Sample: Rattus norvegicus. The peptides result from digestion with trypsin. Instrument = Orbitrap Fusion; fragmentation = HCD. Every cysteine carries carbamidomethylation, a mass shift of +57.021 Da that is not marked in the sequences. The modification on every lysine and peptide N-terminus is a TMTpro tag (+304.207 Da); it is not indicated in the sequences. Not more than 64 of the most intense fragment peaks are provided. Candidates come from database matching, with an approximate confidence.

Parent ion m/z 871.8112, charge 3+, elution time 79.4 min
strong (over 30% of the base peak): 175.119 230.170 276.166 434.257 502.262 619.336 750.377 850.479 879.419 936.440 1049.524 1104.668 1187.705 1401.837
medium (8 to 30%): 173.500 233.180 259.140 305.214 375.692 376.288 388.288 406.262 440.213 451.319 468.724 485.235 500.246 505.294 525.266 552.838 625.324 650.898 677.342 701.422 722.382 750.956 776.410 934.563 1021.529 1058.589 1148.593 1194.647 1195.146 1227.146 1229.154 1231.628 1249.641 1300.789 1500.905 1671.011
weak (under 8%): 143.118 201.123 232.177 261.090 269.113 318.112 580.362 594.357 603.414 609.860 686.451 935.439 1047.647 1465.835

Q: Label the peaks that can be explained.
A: 175.119 is y(1); 276.166 is y(2); 502.262 is y(4); 934.563 is y(5); 1047.647 is y(6); 1104.668 is y(7); 552.838 is y(7)^2; 1465.835 is y(10); 434.257 is b(1); 505.294 is b(2); 619.336 is b(3); 750.377 is b(4); 879.419 is b(5); 936.440 is b(6); 1049.524 is b(7); 1148.593 is b(8); 1249.641 is b(9); 259.140 is y(2)-NH3; 485.235 is y(4)-NH3; 1187.705 is y(8)-CH4SO; 1300.789 is y(9)-CH4SO; 1401.837 is y(10)-CH4SO; 1500.905 is y(11)-CH4SO; 1671.011 is y(13)-CH4SO; 1231.628 is b(9)-H2O; 406.262 is a(1); 722.382 is a(4); 1021.529 is a(7); 850.479 is prec-CH4SO^3; 201.123 is internal VT; 261.090 is internal ME; 318.112 is internal MEG; 603.414 is internal GLK; 305.214 is whole tag

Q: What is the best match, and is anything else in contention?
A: EANMEGIVTIM(ox)GLKPETR 99%

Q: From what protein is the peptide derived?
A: Neural cell adhesion molecule 1 (Ncam1, P13596), residues 565 to 582.

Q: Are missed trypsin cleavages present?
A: None.

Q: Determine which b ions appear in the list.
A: b1, b2, b3, b4, b5, b6, b7, b8 and b9.

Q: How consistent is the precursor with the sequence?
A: Calculated m/z: 871.8127; error: -1.7 ppm.